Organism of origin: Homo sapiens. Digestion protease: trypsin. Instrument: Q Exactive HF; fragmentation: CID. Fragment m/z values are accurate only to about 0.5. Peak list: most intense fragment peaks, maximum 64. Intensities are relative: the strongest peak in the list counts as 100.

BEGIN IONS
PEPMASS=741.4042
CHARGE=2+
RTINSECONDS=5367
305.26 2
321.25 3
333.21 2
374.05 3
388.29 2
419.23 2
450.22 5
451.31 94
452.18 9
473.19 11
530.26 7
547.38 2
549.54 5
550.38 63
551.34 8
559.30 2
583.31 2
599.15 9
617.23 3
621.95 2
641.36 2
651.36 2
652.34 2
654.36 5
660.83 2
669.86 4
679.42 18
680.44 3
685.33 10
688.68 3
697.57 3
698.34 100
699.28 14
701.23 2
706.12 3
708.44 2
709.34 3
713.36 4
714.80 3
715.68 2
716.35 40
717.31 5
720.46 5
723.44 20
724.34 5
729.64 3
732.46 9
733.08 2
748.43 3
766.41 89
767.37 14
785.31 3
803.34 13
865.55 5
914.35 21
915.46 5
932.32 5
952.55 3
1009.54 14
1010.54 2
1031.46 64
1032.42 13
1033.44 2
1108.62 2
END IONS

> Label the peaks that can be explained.
374.05 [b3] | 451.31 [y1] | 452.18 [y1 M+1] | 473.19 [b4] | 530.26 [b5] | 550.38 [y2] | 551.34 [y2 M+1] | 599.15 [b6-18] | 617.23 [b6] | 669.86 [y10^2] | 679.42 [y3] | 680.44 [y3 M+1] | 698.34 [b7-18] | 699.28 [b7-18 M+1] | 716.35 [b7] | 717.31 [b7 M+1] | 732.46 [precursor-18^2] | 748.43 [y4-18] | 766.41 [y4] | 767.37 [y4 M+1] | 785.31 [b8-18] | 803.34 [b8] | 865.55 [y5] | 914.35 [b9-18] | 915.46 [b9-18 M+1] | 932.32 [b9] | 952.55 [y6] | 1009.54 [y7] | 1010.54 [y7 M+1] | 1031.46 [b10] | 1032.42 [b10 M+1] | 1108.62 [y8]

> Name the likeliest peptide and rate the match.
1. (+42.01)-TTEVGSVSEVK(+304.21) (99%)

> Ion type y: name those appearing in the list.
y1, y2, y3, y4, y5, y6, y7, y8 and y10.

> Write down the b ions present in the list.
b3, b4, b5, b6, b7, b8, b9 and b10.

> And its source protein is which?
Band 4.1-like protein 2 (EPB41L2, O43491), residues 2 to 12.

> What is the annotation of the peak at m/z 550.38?
The m/z 550.38 peak is y2, meaning the last 2 residues (VK), charge 1+.